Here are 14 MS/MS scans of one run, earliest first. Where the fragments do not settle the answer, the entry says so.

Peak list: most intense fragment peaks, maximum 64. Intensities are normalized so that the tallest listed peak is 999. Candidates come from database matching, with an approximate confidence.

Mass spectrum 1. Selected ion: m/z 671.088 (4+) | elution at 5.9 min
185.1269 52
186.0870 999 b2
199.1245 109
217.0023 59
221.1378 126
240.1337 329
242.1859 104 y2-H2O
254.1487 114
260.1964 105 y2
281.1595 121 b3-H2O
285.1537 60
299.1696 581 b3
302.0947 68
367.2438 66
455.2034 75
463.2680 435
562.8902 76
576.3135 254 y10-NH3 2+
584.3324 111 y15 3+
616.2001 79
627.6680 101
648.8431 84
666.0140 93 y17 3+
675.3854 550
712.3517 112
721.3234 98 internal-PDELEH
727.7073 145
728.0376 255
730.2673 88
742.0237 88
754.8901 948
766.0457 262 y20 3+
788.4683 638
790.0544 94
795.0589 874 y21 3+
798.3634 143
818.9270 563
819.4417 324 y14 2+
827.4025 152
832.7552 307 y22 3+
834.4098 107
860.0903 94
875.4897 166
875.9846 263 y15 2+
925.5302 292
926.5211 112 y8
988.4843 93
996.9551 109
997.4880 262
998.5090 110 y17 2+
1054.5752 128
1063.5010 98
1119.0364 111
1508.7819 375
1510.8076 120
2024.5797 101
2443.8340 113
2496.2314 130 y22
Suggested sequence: NALSD[Carbamidomethyl]GANMLKPDELEHLVADMLK, unlikely or NALSDGANM[Carbamidomethyl]LKPDELEHLVADMLK, unlikely
The fragments leave the site open.

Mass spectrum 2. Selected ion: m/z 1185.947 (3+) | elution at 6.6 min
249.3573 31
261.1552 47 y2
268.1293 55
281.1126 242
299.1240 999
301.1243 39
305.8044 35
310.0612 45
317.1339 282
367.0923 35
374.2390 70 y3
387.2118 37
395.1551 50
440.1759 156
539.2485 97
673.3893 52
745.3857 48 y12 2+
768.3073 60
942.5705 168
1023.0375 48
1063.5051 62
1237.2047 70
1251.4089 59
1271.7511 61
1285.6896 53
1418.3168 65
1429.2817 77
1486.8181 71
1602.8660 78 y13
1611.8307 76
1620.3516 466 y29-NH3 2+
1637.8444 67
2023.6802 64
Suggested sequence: NSPIGVQRNFSSSFGIFGGLRGLYNSYYVLNK selected as M+1, possible

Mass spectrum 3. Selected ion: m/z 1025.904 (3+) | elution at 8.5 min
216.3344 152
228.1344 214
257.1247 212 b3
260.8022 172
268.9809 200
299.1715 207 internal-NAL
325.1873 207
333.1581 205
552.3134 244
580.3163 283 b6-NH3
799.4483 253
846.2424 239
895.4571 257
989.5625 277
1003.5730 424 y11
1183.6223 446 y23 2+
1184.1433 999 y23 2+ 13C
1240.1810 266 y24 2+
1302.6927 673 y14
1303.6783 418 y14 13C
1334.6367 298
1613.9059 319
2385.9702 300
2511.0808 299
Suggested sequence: ANALNLIGFNFPFIIKPSN[Deamidated]AGSSLGVSVVK, possible

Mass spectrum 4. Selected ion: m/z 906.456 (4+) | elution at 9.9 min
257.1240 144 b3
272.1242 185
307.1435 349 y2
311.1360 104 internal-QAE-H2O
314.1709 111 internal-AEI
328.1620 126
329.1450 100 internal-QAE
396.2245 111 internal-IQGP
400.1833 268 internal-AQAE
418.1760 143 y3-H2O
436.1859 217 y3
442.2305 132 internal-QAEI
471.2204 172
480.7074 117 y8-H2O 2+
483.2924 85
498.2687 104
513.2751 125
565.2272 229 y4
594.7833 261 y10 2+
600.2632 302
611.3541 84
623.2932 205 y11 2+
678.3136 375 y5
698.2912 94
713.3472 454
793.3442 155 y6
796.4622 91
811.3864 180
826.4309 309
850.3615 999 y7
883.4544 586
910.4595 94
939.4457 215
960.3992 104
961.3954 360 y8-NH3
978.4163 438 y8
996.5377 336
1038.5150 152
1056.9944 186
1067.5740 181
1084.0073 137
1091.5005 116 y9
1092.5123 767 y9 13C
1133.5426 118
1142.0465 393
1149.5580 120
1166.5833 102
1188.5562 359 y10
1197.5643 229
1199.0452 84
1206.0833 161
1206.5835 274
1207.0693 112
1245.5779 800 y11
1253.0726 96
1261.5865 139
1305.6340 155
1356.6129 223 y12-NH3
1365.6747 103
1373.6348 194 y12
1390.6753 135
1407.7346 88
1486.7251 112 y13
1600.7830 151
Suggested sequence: ANAQAEILNLAKQVADNFHSIQGPIQGDLEEC[Carbamidomethyl]K selected as M+1, probable
PTMs: carbamidomethylation on C32
Formula: C155H249N45O53S
Calculated mass: 3620.7893 Da
Backbone bonds with an ion: 13 of 32

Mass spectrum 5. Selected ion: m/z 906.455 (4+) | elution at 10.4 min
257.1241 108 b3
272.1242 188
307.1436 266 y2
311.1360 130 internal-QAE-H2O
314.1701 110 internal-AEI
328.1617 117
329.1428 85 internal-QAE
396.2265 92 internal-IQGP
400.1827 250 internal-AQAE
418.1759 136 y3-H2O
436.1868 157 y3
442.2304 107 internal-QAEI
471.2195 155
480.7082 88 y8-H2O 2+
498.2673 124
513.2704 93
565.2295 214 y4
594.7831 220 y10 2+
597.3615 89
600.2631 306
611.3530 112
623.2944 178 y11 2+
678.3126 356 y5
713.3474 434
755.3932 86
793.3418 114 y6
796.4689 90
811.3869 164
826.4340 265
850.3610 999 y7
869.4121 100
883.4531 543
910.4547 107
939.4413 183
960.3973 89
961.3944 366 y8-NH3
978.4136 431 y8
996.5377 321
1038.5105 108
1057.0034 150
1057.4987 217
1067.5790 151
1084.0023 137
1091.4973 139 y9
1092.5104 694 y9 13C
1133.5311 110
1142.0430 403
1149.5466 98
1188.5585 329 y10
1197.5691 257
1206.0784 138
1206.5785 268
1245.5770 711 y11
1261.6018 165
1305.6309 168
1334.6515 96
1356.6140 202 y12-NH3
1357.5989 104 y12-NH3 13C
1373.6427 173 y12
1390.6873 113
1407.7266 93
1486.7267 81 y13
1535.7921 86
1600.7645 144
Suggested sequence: ANAQAEILNLAKQVADNFHSIQGPIQGDLEEC[Carbamidomethyl]K selected as M+1, unlikely or ANAQAEILN[Deamidated]LAKQVADNFHSIQGPIQGDLEEC[Carbamidomethyl]K, unlikely or ANAQ[Deamidated]AEILNLAKQVADNFHSIQGPIQGDLEEC[Carbamidomethyl]K, unlikely or ANAQAEILNLAKQ[Deamidated]VADNFHSIQGPIQGDLEEC[Carbamidomethyl]K, unlikely

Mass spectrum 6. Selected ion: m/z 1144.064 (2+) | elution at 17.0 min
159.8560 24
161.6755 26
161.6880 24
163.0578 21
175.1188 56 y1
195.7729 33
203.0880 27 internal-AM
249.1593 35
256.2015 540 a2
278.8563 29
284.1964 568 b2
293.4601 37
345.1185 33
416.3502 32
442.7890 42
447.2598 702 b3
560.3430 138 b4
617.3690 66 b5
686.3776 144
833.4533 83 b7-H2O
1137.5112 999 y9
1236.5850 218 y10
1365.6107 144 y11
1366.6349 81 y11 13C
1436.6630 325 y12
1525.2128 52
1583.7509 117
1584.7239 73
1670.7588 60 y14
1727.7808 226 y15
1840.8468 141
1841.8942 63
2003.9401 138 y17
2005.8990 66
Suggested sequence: [Carbamidomethyl]-IIYLGSFAEVPAMFNTWDR, likely

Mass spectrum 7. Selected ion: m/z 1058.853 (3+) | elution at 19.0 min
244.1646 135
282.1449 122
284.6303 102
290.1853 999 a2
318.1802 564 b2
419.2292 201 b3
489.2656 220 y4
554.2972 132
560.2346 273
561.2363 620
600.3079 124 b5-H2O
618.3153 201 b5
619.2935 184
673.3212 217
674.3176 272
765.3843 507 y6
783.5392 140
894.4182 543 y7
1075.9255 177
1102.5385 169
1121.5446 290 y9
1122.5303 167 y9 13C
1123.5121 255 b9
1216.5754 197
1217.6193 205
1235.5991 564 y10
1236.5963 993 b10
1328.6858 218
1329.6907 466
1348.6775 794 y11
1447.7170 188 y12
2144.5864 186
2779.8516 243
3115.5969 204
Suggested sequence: [Carbamidomethyl]-FLTAQNYNNIFENTVLNNLEFEDNLK, unlikely

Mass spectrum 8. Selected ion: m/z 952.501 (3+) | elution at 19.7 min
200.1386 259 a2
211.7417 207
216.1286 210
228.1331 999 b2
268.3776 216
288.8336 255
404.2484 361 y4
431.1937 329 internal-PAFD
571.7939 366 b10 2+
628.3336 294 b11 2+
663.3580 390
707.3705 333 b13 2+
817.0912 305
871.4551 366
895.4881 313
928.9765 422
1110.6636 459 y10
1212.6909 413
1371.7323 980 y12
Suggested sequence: [Carbamidomethyl]-LGIENKPAFDISAAC[Carbamidomethyl]TGFIYLLSVAK, unlikely

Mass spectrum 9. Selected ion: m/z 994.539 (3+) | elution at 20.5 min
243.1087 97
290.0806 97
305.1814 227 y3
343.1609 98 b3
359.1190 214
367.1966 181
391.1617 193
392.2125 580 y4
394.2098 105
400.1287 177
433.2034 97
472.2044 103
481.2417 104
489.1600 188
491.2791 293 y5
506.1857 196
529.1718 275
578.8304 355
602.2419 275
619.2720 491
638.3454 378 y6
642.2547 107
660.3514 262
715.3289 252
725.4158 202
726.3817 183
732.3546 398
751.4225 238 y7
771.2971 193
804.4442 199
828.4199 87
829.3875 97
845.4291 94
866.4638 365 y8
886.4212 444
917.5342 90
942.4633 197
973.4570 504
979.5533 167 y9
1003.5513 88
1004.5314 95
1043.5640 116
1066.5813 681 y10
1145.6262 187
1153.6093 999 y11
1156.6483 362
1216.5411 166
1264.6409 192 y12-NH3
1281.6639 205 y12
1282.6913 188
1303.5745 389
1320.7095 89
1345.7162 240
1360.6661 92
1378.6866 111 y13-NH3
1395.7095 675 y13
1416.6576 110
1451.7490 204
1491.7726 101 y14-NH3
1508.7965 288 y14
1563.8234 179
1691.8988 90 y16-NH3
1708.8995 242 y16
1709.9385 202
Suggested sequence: IDNKFIINPNTSLLNQSSLDLFVSGTK selected as M+3, probable
PTMs: none
Formula: C133H216N34O43
Calculated mass: 2977.5761 Da
Backbone bonds with an ion: 14 of 26
Source protein: Polyribonucleotide nucleotidyltransferase (pnp, A0AAD1DBD3)

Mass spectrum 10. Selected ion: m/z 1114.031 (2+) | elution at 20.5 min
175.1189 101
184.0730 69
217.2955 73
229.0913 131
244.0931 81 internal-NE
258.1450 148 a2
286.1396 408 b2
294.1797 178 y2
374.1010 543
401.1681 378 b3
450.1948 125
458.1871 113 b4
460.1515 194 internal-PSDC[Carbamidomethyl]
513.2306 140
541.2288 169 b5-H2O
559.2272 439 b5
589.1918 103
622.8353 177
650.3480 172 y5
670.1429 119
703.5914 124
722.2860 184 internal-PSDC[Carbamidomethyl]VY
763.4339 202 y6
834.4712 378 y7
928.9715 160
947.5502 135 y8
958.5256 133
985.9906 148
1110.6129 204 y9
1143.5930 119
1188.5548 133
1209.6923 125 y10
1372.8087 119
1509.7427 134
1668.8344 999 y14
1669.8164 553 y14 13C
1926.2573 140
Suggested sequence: [Carbamidomethyl]-IDDGTPSDC[Carbamidomethyl]VYLAINELFK, likely

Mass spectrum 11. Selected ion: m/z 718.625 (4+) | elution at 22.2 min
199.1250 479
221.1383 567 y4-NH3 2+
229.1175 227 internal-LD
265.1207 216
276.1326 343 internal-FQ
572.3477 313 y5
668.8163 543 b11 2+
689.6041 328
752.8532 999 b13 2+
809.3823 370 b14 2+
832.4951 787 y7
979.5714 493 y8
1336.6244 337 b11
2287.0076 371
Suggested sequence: SPYKH[Carbamidomethyl]TSYSLDPAIFQFLFNLGIR, unlikely or [Carbamidomethyl]-SPYKHTSYSLDPAIFQFLFNLGIR, unlikely or SPYK[Carbamidomethyl]HTSYSLDPAIFQFLFNLGIR, unlikely
The fragments leave the site open.

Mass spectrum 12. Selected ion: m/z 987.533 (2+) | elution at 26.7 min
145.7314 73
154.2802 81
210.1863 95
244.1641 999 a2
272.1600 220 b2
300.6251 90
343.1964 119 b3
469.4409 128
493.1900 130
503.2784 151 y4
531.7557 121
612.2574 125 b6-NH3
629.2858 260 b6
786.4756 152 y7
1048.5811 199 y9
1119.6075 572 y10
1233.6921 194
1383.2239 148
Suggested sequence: [Carbamidomethyl]-TIADNGLLAFDALVENLK, unlikely

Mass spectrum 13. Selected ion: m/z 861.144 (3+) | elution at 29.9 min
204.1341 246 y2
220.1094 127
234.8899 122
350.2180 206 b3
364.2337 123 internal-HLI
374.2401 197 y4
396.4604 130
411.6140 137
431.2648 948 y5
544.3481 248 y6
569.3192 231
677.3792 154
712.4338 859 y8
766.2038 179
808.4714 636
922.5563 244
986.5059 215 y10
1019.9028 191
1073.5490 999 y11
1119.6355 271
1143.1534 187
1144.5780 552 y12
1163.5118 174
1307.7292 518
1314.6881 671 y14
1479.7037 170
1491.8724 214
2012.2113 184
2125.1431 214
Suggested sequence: VHLITM[Oxidation]LIDTIGLASC[Carbamidomethyl]NPAIGGLGK selected as M+1, probable
PTMs: oxidation on M6 and carbamidomethylation on C16
Formula: C113H194N30O34S2
Calculated mass: 2579.3815 Da
Backbone bonds with an ion: 10 of 24
Source protein: tRNA uridine 5-carboxymethylaminomethyl modification enzyme MnmG (mnmG, P56138)

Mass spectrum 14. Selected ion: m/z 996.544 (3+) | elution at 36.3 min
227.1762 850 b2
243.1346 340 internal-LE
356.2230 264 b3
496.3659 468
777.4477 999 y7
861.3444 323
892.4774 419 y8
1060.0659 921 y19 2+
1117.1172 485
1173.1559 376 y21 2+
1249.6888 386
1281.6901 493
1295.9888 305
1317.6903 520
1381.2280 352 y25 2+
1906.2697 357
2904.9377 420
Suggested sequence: ILEASELLAVAIQHEIDHLN[Deamidated]GVLFVDK, possible

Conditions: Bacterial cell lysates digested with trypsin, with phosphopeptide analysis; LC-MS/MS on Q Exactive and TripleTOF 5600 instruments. Sample details: organism: Helicobacter pylori. Digestion was done with trypsin.